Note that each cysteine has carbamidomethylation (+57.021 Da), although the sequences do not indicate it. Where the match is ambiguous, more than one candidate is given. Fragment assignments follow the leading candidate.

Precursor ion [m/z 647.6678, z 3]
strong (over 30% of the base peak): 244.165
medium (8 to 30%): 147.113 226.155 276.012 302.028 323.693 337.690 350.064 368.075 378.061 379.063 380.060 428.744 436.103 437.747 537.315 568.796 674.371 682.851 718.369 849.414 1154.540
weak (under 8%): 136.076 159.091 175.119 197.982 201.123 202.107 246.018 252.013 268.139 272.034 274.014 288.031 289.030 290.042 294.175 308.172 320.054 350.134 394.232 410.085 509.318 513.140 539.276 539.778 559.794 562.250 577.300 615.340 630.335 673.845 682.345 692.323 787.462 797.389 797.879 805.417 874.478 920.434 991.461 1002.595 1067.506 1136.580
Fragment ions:
| m/z | ion |
|---|---|
| 147.113 | y_1 |
| 201.123 | internal-LS |
| 226.155 | y_2-H2O |
| 244.165 | y_2 |
| 337.690 | b_5++ |
| 350.134 | internal-SFD |
| 394.232 | b_6++ |
| 428.744 | b_7-H2O++ |
| 437.747 | b_7++ |
| 509.318 | a_4 |
| 537.315 | b_4 |
| 559.794 | b_9-H2O++ |
| 568.796 | b_9++ |
| 577.300 | y_5 |
| 673.845 | b_11-H2O++ |
| 674.371 | b_5 |
| 682.851 | b_11++ |
| 692.323 | y_6 |
| 718.369 | b_12++ |
| 787.462 | b_6 |
| 805.417 | y_7 |
| 849.414 | b_14++ |
| 874.478 | b_7 |
| 920.434 | y_8 |
| 1067.506 | y_9 |
| 1136.580 | b_9 |
| 1154.540 | y_10 |
Best hit: (ac)-QRPIHLSFDIDAFDPK
Confidence: 0.75
Runners-up: another sequence or form, 0.25

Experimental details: Sample origin: Mus musculus. The peptides come from proteins digested with trypsin. Fragmentation by HCD.